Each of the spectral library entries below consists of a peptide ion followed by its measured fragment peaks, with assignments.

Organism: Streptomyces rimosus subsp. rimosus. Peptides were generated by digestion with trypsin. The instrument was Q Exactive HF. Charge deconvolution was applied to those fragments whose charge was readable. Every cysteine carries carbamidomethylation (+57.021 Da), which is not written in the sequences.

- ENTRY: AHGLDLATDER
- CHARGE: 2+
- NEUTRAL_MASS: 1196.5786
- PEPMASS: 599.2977
> 84.082 139
> 86.097 699 "immonium L/I"
> 101.071 79
> 110.072 627 "immonium H"
> 112.087 107 "immonium R-NH3"
> 115.087 100
> 129.103 180
> 132.077 76
> 136.076 97
> 136.087 69
> 141.103 97
> 147.113 135
> 158.093 114 "y1-NH3"
> 166.061 131
> 169.098 104
> 175.119 822 "y1"
> 181.109 328 "a2"
> 183.150 76
> 185.092 152
> 185.166 311
> 186.124 78
> 187.108 65
> 191.088 136
> 192.077 267
> 195.088 80 "int(HG)"
> 209.104 946 "b2"
> 211.145 118
> 213.160 240
> 214.119 79
> 230.114 88
> 237.134 89
> 243.110 182
> 266.126 279 "b3"
> 271.176 76
> 296.124 99
> 304.162 749 "y2"
> 314.139 82
> 338.183 83
> 345.225 370
> 371.238 158
> 389.168 456
> 444.281 95
> 476.233 82
> 485.251 73
> 545.272 72
> 581.302 146
> 581.782 233
> 582.274 244
> 591.275 93 "y5"
> 616.337 67
> 651.310 90
> 673.364 425
> 704.358 292 "y6"
> 744.401 377
> 819.383 222 "y7"
> 830.398 70
> 852.390 318
> 872.464 106
> 932.463 143 "y8"
> 955.459 93
> 986.505 265
> 989.491 999 "y9"
> 1028.504 122
> 1126.548 320 "y10"
Assignment confidence: secure

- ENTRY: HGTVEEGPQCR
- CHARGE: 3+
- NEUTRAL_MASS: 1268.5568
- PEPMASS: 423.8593
> 101.072 48 "immonium Q"
> 101.108 48
> 102.056 472 "immonium E"
> 110.072 534 "immonium H"
> 112.087 42 "immonium R-NH3"
> 115.087 44
> 127.087 58
> 129.103 999
> 130.050 55
> 130.086 69
> 141.102 80
> 147.114 84
> 158.094 72 "y1-NH3"
> 169.097 36
> 173.128 42
> 175.120 405 "y1"
> 184.108 43
> 187.145 46
> 191.088 108
> 195.089 198 "b2"
> 197.165 95
> 203.103 95
> 205.073 111
> 217.109 146
> 224.176 47
> 225.160 42
> 226.120 47
> 231.098 76
> 234.099 44
> 239.115 42
> 241.082 40
> 242.187 50
> 249.098 45
> 271.141 54
> 278.123 46 "b3-H2O"
> 290.147 250
> 296.135 143 "b3"
> 329.193 58
> 335.150 155 "y2"
> 359.205 362
> 377.194 70 "b4-H2O"
> 393.192 68
> 395.205 256 "b4"
> 446.183 115 "y3-NH3"
> 463.210 205 "y3"
> 488.191 165
> 524.247 295 "b5"
> 541.276 503
> 543.235 85 "y4-NH3"
> 560.262 498 "y4"
> 573.266 37
> 595.288 52
> 605.273 704
> 615.346 40
> 616.380 136
> 617.285 200 "y5"
> 630.283 50
> 654.356 61
> 679.348 40
> 718.354 68
> 728.313 37 "y6-H2O"
> 746.323 44 "y6"
> 750.378 61
> 777.330 668
Assignment confidence: secure